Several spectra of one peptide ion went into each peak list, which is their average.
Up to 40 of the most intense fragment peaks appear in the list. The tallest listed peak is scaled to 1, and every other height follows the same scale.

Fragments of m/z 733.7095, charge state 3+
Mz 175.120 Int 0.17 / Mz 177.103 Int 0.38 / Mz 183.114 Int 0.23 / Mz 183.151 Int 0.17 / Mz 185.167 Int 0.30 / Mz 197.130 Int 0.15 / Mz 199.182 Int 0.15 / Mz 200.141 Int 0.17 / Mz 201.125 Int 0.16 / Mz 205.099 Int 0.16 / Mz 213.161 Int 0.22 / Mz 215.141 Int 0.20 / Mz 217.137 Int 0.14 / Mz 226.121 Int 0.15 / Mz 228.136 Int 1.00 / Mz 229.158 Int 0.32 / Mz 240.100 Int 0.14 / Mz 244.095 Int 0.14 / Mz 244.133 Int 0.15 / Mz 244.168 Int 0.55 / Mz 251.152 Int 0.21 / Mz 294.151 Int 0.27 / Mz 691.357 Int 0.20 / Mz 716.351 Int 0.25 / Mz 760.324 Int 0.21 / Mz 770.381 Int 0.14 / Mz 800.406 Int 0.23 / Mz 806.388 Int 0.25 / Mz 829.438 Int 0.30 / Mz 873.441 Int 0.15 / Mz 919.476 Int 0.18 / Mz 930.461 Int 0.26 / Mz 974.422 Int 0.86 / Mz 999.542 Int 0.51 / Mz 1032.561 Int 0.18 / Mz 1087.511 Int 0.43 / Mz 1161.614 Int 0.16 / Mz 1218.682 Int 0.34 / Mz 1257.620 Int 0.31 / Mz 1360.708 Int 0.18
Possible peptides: {"RSEESNGVDLLGIIEEDVPK": "high"}
Formula: C93H155N25O36 | Calculated monoisotopic mass: 2198.1067 Da | Bond coverage: 9 of 19
Peak identities:
m/z 974.422: b9
m/z 244.168: y2
m/z 999.542: y9
m/z 1087.511: b10
m/z 1257.620: b12
m/z 829.438: y7
m/z 294.151: y5^2
m/z 716.351: y6
m/z 760.324: b7

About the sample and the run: The sample derives from Escherichia coli. Peptide fragmentation: HCD.